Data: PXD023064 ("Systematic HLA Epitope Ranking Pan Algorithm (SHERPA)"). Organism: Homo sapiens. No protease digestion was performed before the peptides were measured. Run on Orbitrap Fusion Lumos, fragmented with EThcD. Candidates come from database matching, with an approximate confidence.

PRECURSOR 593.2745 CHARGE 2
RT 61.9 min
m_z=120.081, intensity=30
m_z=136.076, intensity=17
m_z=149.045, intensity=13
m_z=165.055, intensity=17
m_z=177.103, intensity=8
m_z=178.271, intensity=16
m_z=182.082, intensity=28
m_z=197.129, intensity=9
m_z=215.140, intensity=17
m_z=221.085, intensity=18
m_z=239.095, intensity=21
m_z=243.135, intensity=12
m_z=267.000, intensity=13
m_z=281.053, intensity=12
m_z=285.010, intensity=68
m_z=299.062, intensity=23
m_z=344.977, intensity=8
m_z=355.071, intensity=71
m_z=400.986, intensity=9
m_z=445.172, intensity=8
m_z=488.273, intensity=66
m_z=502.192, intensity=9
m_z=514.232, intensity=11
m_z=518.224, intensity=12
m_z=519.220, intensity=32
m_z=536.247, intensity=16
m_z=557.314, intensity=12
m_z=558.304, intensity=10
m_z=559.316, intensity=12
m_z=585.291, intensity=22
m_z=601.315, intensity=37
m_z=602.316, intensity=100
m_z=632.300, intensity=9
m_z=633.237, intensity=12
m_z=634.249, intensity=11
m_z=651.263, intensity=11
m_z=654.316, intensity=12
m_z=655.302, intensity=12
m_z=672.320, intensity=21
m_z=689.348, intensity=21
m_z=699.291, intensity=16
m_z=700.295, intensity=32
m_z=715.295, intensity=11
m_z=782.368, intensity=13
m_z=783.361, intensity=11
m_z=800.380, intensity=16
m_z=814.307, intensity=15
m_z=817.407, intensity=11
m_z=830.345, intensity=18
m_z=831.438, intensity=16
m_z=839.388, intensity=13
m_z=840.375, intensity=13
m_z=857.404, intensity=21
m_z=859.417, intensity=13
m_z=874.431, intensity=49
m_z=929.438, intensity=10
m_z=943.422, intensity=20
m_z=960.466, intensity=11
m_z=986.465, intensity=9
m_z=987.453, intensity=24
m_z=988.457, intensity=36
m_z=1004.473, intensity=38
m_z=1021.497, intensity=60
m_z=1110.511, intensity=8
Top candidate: EIIDNSQGFY
Probability correct: 0.99
Also possible: none close
Theoretical neutral mass: 1184.5350 Da
Mass error: -0.4 ppm
Matched intensity: 53%
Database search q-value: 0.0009
From protein: Phosphoserine aminotransferase (PSAT1, Q9Y617)
Protein positions: 280-289
Species: Homo sapiens
Measured neutral mass: 1184.534 Da
Order taken from the database: E1-I2, I3-D4
Ion assignments: {"y1 +Y": 182.08, "y4 +QGF": 514.23, "y8": 943.42, "z6": 699.29, "b2 +EI": 243.14, "b5 +IDN": 585.29, "b6 +S": 672.32, "b7 +Q": 800.38, "b8 +G": 857.40, "b9 +F": 1004.47, "c4": 488.27, "c5 +N": 602.32, "c6 +S": 689.35, "c7 +Q": 817.41, "c8 +G": 874.43, "c9 +F": 1021.50, "z6+H": 700.30, "b6-H2O": 654.32, "b6-NH3": 655.30, "b7-H2O": 782.37, "b7-NH3": 783.36, "b8-H2O": 839.39, "b8-NH3": 840.38, "b9-H2O": 986.47, "b9-NH3": 987.45, "a2": 215.14, "internal DNSQ": 445.17, "F immonium": 120.08, "Y immonium": 136.08}